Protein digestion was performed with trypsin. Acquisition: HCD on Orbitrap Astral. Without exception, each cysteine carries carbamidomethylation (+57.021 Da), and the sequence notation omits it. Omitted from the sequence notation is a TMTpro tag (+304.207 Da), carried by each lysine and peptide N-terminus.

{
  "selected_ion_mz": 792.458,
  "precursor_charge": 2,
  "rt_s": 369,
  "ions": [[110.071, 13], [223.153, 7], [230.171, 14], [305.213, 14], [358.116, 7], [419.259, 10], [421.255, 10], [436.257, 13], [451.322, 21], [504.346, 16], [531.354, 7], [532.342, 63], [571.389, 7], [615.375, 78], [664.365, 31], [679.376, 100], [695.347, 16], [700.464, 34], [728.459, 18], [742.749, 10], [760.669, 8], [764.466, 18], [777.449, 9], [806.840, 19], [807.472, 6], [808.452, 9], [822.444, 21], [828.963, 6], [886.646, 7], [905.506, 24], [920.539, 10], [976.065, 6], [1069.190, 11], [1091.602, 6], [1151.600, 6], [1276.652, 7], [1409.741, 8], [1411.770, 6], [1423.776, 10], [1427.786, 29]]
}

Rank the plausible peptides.
MLDLQNNK, 0.99

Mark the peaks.
305.213 → whole tag
436.257 → b1
451.322 → y1
664.365 → b3
777.449 → b4
807.472 → y4
905.506 → b5
920.539 → y5

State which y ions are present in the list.
y1, y4 and y5.